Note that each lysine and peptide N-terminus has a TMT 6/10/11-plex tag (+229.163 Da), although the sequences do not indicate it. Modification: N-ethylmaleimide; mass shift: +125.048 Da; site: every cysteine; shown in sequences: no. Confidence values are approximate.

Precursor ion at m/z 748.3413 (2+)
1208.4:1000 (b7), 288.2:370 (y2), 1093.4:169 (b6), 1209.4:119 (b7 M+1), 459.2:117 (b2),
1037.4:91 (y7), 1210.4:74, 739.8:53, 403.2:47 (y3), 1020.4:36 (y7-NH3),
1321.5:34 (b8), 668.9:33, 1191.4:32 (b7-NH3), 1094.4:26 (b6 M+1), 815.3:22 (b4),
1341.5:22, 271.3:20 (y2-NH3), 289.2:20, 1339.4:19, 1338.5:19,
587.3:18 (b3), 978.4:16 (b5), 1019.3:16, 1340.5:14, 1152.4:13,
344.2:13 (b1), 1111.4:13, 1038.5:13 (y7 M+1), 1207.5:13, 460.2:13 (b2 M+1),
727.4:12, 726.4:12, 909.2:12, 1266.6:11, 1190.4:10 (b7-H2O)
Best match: NDQCYDDIR
Conf.: 99%
Modified residues: only the fixed ones
Chemical formula: C59[13C]4H95N16[15N]O23S
Intensity explained: 86%
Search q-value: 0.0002
Protein: Coronin-1C (Coro1c, Q9WUM4)
Position in protein: 20-28
Protein's organism: Mus musculus
Neutral mass: 1494.668 Da
Order taken from the database: none

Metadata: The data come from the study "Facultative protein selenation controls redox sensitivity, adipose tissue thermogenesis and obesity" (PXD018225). Species: Mus musculus. Tissue homogenized with TCEP and iodoacetamide or NEM alkylation, LysC/trypsin digestion, C18 SPE; nanoLC C18 180 min gradient, data-dependent MS/MS on Orbitrap (Fusion/Velos), some experiments with TMT SPS-MS3 quantitation. Proteins were cut into peptides with trypsin. Recorded with CID fragmentation (instrument: LTQ Orbitrap Velos). Fragments were measured at unit resolution, so match them within 0.5 m/z.